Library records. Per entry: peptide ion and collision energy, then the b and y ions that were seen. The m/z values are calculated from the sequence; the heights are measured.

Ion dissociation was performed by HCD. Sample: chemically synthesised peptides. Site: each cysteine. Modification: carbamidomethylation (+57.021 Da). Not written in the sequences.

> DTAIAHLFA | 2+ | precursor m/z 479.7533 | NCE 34
217.0819/100 b2
237.1234/53 y2
288.1190/31 b3
305.1532/4 b6++
336.1974/4 y6++
361.6952/2 b7++
401.2031/6 b4
472.2402/6 b5
487.2664/47 y4
558.3035/57 y5
609.2991/29 b6
671.3875/39 y6
722.3832/27 b7
742.4246/57 y7
843.4723/4 y8
869.4516/2 b8

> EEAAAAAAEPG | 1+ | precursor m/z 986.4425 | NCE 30
173.0921/27 y2
259.0925/13 b2
330.1296/51 b3
373.1718/6 y4
401.1667/45 b4
444.2089/13 y5
472.2038/66 b5
515.2460/19 y6
543.2409/90 b6
586.2831/15 y7
614.2780/100 b7
657.3203/7 y8
685.3151/45 b8
814.3577/14 b9

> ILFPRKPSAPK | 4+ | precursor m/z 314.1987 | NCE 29
147.1128/5 y1
244.1656/31 y2
250.1474/2 y5++
294.1836/5 y8+++
315.2027/2 y3
343.2064/7 y9+++
380.9011/1 y10+++
392.2454/1 y7++
402.2347/2 y4
440.7718/100 y8++
499.2875/4 y5
514.3060/24 y9++
627.3824/3 y6

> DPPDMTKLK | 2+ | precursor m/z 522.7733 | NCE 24
147.1128/1 y1
213.0870/8 b2
416.7335/9 y7++
465.2599/100 y8++
620.3800/1 y5
735.4069/3 y6
832.4597/25 y7

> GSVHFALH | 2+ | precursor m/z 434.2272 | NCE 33
145.0608/3 b2
156.0768/100 y1
269.1608/14 y2
312.6663/42 y5++
340.1979/13 y3
362.2005/5 y6++
381.1881/11 b4
405.7165/3 y7++
487.2664/27 y4
528.2565/9 b5
599.2936/17 b6
624.3253/17 y5
712.3777/3 b7
723.3937/2 y6

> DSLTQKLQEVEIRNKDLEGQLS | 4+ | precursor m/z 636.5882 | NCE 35
106.0499/100 y1
203.0663/81 b2
219.1339/70 y2
316.1503/16 b3
404.2140/3 y4
417.1980/19 b4
457.7507/4 b8++
522.2720/7 b9++
545.2566/4 b5
552.2968/3 b14+++
571.8062/4 b10++
580.3069/4 y10++
633.3375/5 b16+++
636.8489/56 y11++
646.3406/4 y6
667.0321/5 y17+++
671.0321/9 b17+++
673.3515/7 b6
692.8696/4 b12++
701.3702/8 y12++
733.0535/10 b19+++
743.4009/28 y19+++
750.9045/7 y13++
775.7397/12 b20+++
781.0956/6 y20+++
786.4356/8 b7
813.4344/9 b21+++
815.4258/11 y14++
879.4550/12 y15++
891.9891/7 b15++
935.9971/12 y16++
1000.0446/10 y17++
1006.0446/11 b17++
1043.5367/5 b9

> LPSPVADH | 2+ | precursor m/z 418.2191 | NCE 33
156.0768/46 y1
211.1441/19 b2
269.6346/57 y5++
271.1037/35 y2
298.1761/5 b3
313.1506/6 y6++
342.1408/49 y3
361.6770/26 y7++
441.2092/20 y4
538.2620/100 y5
625.2940/50 y6
722.3468/14 y7